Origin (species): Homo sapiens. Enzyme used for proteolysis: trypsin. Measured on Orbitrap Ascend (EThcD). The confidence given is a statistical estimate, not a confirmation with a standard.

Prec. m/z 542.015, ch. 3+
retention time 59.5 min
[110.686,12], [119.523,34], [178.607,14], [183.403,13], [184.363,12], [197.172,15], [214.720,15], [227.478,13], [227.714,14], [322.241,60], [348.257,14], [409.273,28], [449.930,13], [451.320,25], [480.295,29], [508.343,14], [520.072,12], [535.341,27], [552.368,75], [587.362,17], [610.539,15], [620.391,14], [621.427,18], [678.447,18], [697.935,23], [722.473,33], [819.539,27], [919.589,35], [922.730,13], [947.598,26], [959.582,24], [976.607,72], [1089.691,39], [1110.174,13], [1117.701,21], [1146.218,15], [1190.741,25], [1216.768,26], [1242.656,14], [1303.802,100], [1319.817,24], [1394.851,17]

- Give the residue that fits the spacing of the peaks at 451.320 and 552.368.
  A gap of 101.048 fits threonine (T), residue mass 101.048.

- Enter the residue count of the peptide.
  It has 10 residues.

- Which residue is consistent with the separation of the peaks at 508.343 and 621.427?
  Gap: 113.084 | Match: leucine or isoleucine (L/I) | Residue mass: 113.084

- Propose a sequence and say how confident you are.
  1. (tmtpro)-SVLGQLGITK(tmtpro) | 0.99

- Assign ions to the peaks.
  409.273 (c1) | 451.320 (y1) | 508.343 (c2) | 535.341 (y2-NH3) | 552.368 (y2) | 621.427 (c3) | 678.447 (c4) | 722.473 (y4) | 819.539 (z5) | 919.589 (c6) | 947.598 (z6) | 959.582 (b7) | 976.607 (c7) | 1089.691 (c8) | 1117.701 (z8) | 1190.741 (c9) | 1216.768 (z9)

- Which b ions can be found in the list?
  b7.

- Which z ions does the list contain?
  z5, z6, z8 and z9.

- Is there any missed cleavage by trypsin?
  None present.